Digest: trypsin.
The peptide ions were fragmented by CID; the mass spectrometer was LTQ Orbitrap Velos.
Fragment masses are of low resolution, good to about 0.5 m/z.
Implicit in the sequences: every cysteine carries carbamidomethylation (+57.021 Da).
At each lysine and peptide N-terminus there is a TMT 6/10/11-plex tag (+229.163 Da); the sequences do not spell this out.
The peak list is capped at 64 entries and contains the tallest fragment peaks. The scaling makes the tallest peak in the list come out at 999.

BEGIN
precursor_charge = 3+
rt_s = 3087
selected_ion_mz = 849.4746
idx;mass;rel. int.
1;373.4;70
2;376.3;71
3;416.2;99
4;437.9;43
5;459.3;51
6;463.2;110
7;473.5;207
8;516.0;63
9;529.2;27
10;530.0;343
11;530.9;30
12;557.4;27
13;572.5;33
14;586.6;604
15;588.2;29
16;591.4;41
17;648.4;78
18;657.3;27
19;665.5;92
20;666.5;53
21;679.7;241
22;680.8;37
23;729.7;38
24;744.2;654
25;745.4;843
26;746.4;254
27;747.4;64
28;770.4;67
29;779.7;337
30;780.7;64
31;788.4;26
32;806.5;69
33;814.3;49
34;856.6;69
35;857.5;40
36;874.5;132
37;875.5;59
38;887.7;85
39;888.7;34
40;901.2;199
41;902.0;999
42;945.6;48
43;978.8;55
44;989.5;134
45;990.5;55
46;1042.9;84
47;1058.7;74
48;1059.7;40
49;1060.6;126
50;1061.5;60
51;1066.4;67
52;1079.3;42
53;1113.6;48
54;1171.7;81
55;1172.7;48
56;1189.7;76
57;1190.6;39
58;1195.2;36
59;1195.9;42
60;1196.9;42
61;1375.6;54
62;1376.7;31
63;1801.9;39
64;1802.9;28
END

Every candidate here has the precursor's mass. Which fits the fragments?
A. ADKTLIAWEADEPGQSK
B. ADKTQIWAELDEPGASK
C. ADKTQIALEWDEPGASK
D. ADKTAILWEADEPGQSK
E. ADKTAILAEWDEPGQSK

Answer: D

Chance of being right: 99%
Labelled peaks:
mz,ion
376.3,y1 +K
463.2,y2 +S
591.4,y3 +Q
648.4,y4 +G
745.4,y5 +P
373.4,y5^2
989.5,y7 +DE
1060.6,y8 +A
1189.7,y9 +E
1375.6,y10 +W
887.7,y14^2
416.2,b2 +AD
945.6,b5 +KTA
473.5,b5^2
1058.7,b6 +I
530.0,b6^2
1171.7,b7 +L
586.6,b7^2
679.7,b8^2 +W
744.2,b9^2 +E
779.7,b10^2 +A
1801.9,b12 +DE
901.2,b12^2
1042.9,b15^2 +PGQ
770.4,b10-H2O^2
874.5,y6 or b4
746.4,y5+i
990.5,y7+i
1059.7,b6+i
1061.5,y8+i
1172.7,b7+i
1190.6,y9+i
1376.7,y10+i
1802.9,b12+i